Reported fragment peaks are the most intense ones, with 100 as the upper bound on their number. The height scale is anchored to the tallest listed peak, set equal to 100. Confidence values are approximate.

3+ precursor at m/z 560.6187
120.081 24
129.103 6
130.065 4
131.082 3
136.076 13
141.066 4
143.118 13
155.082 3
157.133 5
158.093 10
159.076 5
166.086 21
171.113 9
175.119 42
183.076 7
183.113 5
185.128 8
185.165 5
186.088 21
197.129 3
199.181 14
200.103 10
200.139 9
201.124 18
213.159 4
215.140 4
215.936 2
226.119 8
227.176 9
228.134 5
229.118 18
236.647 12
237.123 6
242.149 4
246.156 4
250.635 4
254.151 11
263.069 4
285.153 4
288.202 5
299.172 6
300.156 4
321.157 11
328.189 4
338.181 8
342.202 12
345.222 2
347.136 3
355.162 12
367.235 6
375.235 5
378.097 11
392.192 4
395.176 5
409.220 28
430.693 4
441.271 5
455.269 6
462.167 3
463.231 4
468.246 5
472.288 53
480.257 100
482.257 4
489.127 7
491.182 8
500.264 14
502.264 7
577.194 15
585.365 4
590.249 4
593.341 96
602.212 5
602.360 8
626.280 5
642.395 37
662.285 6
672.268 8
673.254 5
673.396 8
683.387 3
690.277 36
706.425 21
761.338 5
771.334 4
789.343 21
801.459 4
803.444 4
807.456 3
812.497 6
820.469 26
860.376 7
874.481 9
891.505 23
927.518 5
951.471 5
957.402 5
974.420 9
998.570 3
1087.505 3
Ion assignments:
480.257: y4
593.341: y5
175.119: y1
690.277: b6
409.220: y3
820.469: y7
891.505: y8
706.425: y6
186.088: int(AN)
789.343: b7
229.118: int(DL)
201.124: int(DL-28)
577.194: b5
143.118: int(VA-28)
136.076: immonium Y
378.097: int(M[Oxidation]DD)
321.157: y2-17
200.103: b2
158.093: y1-17
200.139: int(NL-28)
874.481: y8-17
171.113: int(VA)
974.420: b9
491.182: int(M[Oxidation]DDL)
338.181: y2
672.268: b6-18
185.128: int(LA)
860.376: b8
183.076: b2-17
662.285: a6
299.172: int(ANL)
157.133: int(LA-28)
626.280: b6-64
185.165: int(LV-28)
673.254: b6-17
228.134: int(NL)
957.402: b9-17
463.231: y4-17
285.153: int(VAN)
263.069: int(M[Oxidation]D)
803.444: y7-17
328.189: int(DLV)
771.334: b7-18
213.159: int(LV)
392.192: y3-17
1087.505: b10
462.167: b4
347.136: b3
Matches:
  AQM[Oxidation]DDLVANLLAAYR, almost certain
PTMs: oxidation on M3
Chemical formula: C72H118N20O24S
Theoretical neutral mass: 1678.8349 Da
Precursor mass error: -0.3 ppm
Cleavages seen: 13 of 14
Organism: Frankia alni
Observed mass: 1678.834 Da
Order not fixed by the main ion series: A1-Q2
Likely also present: ILDIVEADGLGLPSLR (3+, m/z 560.99): b2 227.176, y2 288.202, b3 342.202, y3 375.235, y4 472.288, y6 642.395, y8 812.497, y10 998.570

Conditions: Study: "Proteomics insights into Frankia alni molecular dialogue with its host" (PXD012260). Organism(s): Frankia alni ACN14a. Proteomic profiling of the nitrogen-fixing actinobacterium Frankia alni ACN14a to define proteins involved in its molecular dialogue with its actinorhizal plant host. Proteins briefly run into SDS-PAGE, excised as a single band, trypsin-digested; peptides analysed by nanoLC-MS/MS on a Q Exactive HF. The protease here was trypsin.